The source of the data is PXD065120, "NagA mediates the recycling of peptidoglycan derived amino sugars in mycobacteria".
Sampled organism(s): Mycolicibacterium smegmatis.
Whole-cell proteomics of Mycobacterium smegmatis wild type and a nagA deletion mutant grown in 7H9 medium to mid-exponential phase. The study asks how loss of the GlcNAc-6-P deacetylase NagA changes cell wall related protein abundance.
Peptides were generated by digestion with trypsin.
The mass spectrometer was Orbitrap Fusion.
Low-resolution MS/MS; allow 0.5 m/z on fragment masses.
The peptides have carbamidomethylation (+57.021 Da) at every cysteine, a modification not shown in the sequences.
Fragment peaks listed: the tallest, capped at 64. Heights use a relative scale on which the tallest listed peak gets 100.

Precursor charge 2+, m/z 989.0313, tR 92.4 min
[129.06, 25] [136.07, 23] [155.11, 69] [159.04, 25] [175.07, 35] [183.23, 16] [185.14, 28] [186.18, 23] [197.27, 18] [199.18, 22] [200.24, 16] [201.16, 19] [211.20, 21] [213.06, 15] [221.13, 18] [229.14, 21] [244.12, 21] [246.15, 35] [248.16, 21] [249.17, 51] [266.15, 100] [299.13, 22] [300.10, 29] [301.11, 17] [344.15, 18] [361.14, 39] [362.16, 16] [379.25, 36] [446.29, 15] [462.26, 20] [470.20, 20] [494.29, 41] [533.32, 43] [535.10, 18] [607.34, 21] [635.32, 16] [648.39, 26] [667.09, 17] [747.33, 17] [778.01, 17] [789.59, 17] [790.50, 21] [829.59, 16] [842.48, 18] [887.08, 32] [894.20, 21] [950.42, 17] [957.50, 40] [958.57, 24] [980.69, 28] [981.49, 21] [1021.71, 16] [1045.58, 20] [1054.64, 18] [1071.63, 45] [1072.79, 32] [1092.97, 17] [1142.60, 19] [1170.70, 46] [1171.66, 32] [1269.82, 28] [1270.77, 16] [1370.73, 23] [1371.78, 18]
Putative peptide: HQIDLTVVNPLVDATWR
Estimated probability: 95%
Close rivals: nothing close
Modified residues: none | Elemental formula: C89H141N25O26 | Precursor mass error: +0.0 ppm | Matched intensity: 51% | Bonds covered: 14 of 16 | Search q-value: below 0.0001 | Protein: Phosphoglucomutase, alpha-D-glucose phosphate-specific (pgm, A0QUA6) | Protein positions: 250-266 | Precursor neutral mass: 1976.048 Da
Interpreted peaks: 175.07 y1, 361.14 y2, 462.26 y3, 533.32 y4, 648.39 y5, 747.33 y6, 957.50 y8, 1071.63 y9, 1170.70 y10, 1269.82 y11, 635.32 y11++, 1370.73 y12, 266.15 b2, 379.25 b3, 494.29 b4, 607.34 b5, 344.15 y2-NH3, 842.48 y7-H2O, 248.16 b2-H2O, 249.17 b2-NH3, 790.50 b7-NH3, 159.04 immonium W, 958.57 y8 M+1, 1072.79 y9 M+1, 1171.66 y10 M+1, 1270.77 y11 M+1, 1371.78 y12 M+1